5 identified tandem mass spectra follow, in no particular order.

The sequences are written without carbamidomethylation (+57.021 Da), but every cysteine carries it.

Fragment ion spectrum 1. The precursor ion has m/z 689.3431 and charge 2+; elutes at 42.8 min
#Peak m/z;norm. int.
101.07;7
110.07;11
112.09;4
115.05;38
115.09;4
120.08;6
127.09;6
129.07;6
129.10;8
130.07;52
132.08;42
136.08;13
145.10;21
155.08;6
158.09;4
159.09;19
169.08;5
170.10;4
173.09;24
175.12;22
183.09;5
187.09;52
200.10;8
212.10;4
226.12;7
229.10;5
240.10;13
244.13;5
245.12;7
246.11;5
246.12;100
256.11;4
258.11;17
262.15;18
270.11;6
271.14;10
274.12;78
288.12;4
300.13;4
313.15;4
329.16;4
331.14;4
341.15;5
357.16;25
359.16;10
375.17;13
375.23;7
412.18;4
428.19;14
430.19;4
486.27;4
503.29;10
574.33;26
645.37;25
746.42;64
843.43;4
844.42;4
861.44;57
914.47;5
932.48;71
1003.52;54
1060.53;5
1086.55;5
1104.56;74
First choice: SWTAADTAAQISR (confidence 0.99)
Formula: C58H92N18O21
Intensity explained: 73%
Cleavages seen: 11 of 12
Interpreted peaks: 101.07 Q immonium | 112.09 R-NH3 immonium | 145.10 internal TA-CO | 155.08 internal TA-H2O | 158.09 y1-NH3 | 159.09 W immonium | 173.09 internal TA | 175.12 y1 | 200.10 internal AQ | 226.12 internal TAA-H2O | 244.13 internal TAA | 245.12 y2-NH3 | 246.12 a2 | 256.11 b2-H2O | 258.11 internal AAD | 262.15 y2 | 270.11 internal ADT-H2O | 271.14 internal AAQ | 274.12 b2 | 288.12 internal ADT | 357.16 b3-H2O | 359.16 internal TAAD | 375.17 b3 | 375.23 y3 | 428.19 b4-H2O | 486.27 y4-NH3 | 503.29 y4 | 574.33 y5 | 645.37 y6 | 746.42 y7 | 843.43 y8-H2O | 844.42 y8-NH3 | 861.44 y8 | 914.47 y9-H2O | 932.48 y9 | 1003.52 y10 | 1086.55 y11-H2O | 1104.56 y11

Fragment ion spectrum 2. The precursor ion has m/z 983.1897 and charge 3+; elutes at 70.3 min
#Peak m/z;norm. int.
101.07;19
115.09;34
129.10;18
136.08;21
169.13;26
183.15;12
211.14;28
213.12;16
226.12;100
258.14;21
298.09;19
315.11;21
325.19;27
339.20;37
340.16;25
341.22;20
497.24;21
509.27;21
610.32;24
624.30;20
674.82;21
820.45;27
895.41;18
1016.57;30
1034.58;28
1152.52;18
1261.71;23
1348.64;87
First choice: LPIPDGQVITINPQLPVQEAAEDYAQK (confidence 0.90)
Formula: C132H211N33O43
Intensity explained: 85%
Cleavages seen: 9 of 26
Interpreted peaks: 101.07 Q immonium | 129.10 y1-H2O | 136.08 Y immonium | 183.15 a2 | 211.14 b2 | 226.12 internal PQ | 258.14 y2-NH3 | 325.19 internal INP | 339.20 internal PQL | 340.16 internal NPQ | 341.22 internal QVI | 497.24 internal PDGQV | 509.27 y4 | 610.32 internal PDGQVI | 624.30 y5 | 674.82 y12²⁺ | 820.45 b8 | 895.41 y8 | 1016.57 b10-H2O | 1034.58 b10 | 1152.52 y10 | 1261.71 b12 | 1348.64 y12

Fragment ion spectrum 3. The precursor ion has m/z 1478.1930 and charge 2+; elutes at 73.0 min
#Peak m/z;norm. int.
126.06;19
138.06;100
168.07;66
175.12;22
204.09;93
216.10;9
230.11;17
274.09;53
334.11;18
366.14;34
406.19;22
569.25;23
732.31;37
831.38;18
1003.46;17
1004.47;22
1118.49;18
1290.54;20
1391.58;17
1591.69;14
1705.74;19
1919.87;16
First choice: DTSKDQFSLQLSSVTAEDTAVYYCAR (confidence 0.90)
Formula: C126H195N33O47S
Intensity explained: 27%
Cleavages seen: 7 of 25
Interpreted peaks: 175.12 y1 | 406.19 y3 | 569.25 y4 | 732.31 y5 | 831.38 y6 | 1003.46 y8 | 1004.47 b9-H2O | 1118.49 y9

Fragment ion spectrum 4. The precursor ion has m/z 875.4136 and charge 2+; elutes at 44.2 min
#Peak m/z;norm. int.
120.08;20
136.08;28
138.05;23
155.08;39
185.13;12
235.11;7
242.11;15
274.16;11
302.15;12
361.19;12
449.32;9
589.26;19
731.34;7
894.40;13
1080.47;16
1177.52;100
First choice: LASPGFPGEYANNQER (confidence 0.90)
Formula: C76H112N22O26
Intensity explained: 84%
Cleavages seen: 5 of 15
Interpreted peaks: 120.08 F immonium | 136.08 Y immonium | 155.08 internal PG | 185.13 b2 | 235.11 internal YA | 242.11 internal SPG | 302.15 internal PGF | 589.26 y10²⁺ | 731.34 y6 | 894.40 y7 | 1080.47 y9 | 1177.52 y10

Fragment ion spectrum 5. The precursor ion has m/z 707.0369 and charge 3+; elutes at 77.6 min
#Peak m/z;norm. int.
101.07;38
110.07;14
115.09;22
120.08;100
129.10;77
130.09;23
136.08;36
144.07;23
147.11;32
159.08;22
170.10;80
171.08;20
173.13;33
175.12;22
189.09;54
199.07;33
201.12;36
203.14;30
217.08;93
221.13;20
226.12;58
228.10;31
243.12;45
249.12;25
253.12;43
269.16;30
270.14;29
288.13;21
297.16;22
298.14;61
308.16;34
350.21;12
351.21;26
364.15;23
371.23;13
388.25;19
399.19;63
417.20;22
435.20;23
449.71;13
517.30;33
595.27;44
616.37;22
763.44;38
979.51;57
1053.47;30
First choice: DTVTISGPQAAVSEFVEQLK (confidence 0.90)
Formula: C93H151N23O33
Intensity explained: 58%
Cleavages seen: 8 of 19
Interpreted peaks: 101.07 Q immonium | 120.08 F immonium | 129.10 y1-H2O | 130.09 y1-NH3 | 147.11 y1 | 173.13 internal TV-CO | 189.09 a2 | 199.07 b2-H2O | 201.12 internal TV | 217.08 b2 | 226.12 internal PQ | 297.16 internal PQA | 298.14 b3-H2O | 364.15 internal SEF | 371.23 y3-NH3 | 388.25 y3 | 399.19 b4-H2O | 417.20 b4 | 517.30 y4 | 616.37 y5 | 763.44 y6 | 979.51 y8

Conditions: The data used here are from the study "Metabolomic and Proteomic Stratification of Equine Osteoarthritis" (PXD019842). The sample comes from Equus caballus. Synovial fluid from horses with varying osteoarthritis severity was analysed by label-free proteomics, both native and after ProteoMiner depletion. The study aims to find protein markers that stratify osteoarthritis severity. Synovial fluid treated with hyaluronidase and filtered; native or ProteoMiner-depleted; trypsin (plus Lys-C for depleted) digestion; nanoLC Q Exactive, 60, 90 or 120 min gradients. For digestion, trypsin was used. Instrument for these spectra: Q Exactive.